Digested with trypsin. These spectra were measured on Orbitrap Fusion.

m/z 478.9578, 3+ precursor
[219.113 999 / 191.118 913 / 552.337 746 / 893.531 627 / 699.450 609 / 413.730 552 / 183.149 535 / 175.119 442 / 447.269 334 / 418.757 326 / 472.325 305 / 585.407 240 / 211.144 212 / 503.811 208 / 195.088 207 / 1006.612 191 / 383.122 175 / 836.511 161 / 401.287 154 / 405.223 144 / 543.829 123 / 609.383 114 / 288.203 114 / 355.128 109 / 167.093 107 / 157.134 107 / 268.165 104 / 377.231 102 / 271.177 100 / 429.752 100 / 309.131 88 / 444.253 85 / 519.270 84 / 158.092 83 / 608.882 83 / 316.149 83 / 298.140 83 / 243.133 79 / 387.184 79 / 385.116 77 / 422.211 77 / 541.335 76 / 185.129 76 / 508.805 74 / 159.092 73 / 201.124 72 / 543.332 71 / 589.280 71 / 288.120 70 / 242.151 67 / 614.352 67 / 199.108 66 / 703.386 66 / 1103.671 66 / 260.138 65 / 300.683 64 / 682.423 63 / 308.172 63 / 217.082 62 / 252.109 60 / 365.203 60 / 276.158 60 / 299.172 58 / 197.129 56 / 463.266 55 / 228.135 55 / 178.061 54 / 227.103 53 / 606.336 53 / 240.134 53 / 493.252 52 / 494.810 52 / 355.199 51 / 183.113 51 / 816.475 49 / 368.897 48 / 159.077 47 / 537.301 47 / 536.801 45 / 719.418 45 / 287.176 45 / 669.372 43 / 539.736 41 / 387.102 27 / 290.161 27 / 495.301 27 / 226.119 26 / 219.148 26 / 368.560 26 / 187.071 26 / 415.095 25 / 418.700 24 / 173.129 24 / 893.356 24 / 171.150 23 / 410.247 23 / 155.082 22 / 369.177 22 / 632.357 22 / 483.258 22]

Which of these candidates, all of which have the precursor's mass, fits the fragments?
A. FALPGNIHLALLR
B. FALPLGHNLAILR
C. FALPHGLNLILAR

B - FALPLGHNLAILR. How many b and y ions match? 11 for A, 16 for B and 10 for C.

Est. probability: 0.99
Annotation:
- 175.12: y(1)
- 288.20: y(2)
- 401.29: y(3)
- 472.33: y(4)
- 585.41: y(5)
- 699.45: y(6)
- 836.51: y(7)
- 418.76: y(7)^2
- 893.53: y(8)
- 447.27: y(8)^2
- 1006.61: y(9)
- 503.81: y(9)^2
- 1103.67: y(10)
- 552.34: y(10)^2
- 368.56: y(10)^3
- 608.88: y(11)^2
- 219.11: b(2)
- 158.09: y(1)-NH3
- 271.18: y(2)-NH3
- 682.42: y(6)-NH3
- 410.25: y(7)-NH3^2
- 495.30: y(9)-NH3^2
- 543.83: y(10)-NH3^2
- 191.12: a(2)
- 157.13: int AL-CO
- 167.09: int GH-CO
- 183.15: int LP-CO
- 185.13: int AL
- 195.09: int GH
- 211.14: int LP
- 228.14: int NL
- 252.11: int HN
- 268.17: int PLG
- 299.17: int NLA
- 308.17: int LGH
- 309.13: int GHN
- 405.22: int PLGH
- 422.21: int LGHN
- 519.27: int PLGHN
- 609.38: y(11)^2 isotope